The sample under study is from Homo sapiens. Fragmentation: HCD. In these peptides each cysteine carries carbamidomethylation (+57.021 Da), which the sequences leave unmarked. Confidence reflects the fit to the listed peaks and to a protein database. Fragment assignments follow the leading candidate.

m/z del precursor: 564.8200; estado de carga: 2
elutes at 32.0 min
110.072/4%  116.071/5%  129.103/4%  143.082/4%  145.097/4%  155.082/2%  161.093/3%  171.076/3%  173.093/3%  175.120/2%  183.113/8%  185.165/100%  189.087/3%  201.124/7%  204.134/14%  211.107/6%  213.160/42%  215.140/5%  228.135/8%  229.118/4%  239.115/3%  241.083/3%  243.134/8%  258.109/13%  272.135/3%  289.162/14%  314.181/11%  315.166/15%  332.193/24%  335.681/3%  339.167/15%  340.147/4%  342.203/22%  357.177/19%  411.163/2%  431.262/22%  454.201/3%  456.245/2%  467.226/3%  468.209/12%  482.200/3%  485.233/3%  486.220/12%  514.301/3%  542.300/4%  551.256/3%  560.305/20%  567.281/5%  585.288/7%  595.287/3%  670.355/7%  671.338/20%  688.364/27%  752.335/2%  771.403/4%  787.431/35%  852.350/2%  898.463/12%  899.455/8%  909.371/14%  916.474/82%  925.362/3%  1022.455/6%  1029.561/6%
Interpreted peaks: 204.134 = y_2, 332.193 = y_3, 431.262 = y_4, 560.305 = y_5, 688.364 = y_6, 787.431 = y_7, 916.474 = y_8, 1029.561 = y_9, 213.160 = b_2, 342.203 = b_3, 129.103 = y_1-H2O, 314.181 = y_3-H2O, 315.166 = y_3-NH3, 670.355 = y_6-H2O, 671.338 = y_6-NH3, 335.681 = y_6-H2O²⁺, 898.463 = y_8-H2O, 899.455 = y_8-NH3, 185.165 = a_2, 201.124 = internal-EV-CO, 211.107 = internal-EV-H2O, 215.140 = internal-IE-CO, 228.135 = internal-VQ, 229.118 = internal-EV, 243.134 = internal-IE, 258.109 = internal-QE, 339.167 = internal-EVQ-H2O, 357.177 = internal-EVQ, 456.245 = internal-VQEV, 485.233 = internal-QEVQ, 486.220 = internal-EVQE
Best hit: VIEVQEVQGK - 99%
Mods: none; Elemental formula: C49H85N13O17; Calculated monoisotopic mass: 1127.6186 Da; Protein: DNA-directed RNA polymerases I and III subunit RPAC1 (POLR1C, O15160); Position in protein: 261-270; Taxon: Homo sapiens; Measured neutral mass: 1127.625 Da; Order not fixed by the main ion series: G9-K10